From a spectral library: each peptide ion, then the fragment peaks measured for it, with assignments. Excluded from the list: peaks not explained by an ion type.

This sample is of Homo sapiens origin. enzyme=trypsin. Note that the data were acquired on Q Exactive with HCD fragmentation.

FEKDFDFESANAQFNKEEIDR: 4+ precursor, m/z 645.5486
186.088 : 14 [int(AN)]
200.103 : 7 [int(AQ)]
235.108 : 16 [int(DF-28)]
249.123 : 38 [a2]
263.103 : 10 [int(DF)]
273.117 : 9 [y2-17]
277.118 : 30 [b2]
290.145 : 9 [y2]
314.144 : 8 [int(NAQ)]
344.158 : 9 [int(SANA)]
378.132 : 7 [int(DFD)]
391.671 : 14 [b6^2+]
403.230 : 14 [y3]
465.207 : 6 [b7^2+]
502.232 : 8 [b4-18]
506.227 : 17 [int(KDFD)]
520.242 : 13 [b4]
525.766 : 13 [y8^2+]
529.724 : 7 [b8^2+]
532.274 : 20 [y4]
564.241 : 6 [b9-18^2+]
580.792 : 9 [y9-18^2+]
581.283 : 24 [y9-17^2+]
589.796 : 16 [y9^2+]
625.312 : 30 [y10^2+]
661.316 : 27 [y5]
667.308 : 15 [b5]
673.818 : 11 [y11-17^2+]
682.335 : 49 [y11^2+]
709.338 : 7 [y12-17^2+]
717.851 : 32 [y12^2+]
752.860 : 18 [y13-17^2+]
761.369 : 100 [y13^2+]
764.324 : 10 [b6-18]
782.337 : 70 [b6]
789.414 : 10 [y6]
816.888 : 17 [y14-18^2+]
817.385 : 22 [y14-17^2+]
825.891 : 25 [y14^2+]
886.427 : 6 [y7-17]
899.429 : 6 [y15^2+]
899.931 : 8 [y15^2+ iso1]
903.451 : 23 [y7]
929.403 : 25 [b7]
1050.521 : 32 [y8]
1058.451 : 9 [b8]
1178.588 : 12 [y9]
Certainty: confident, 99%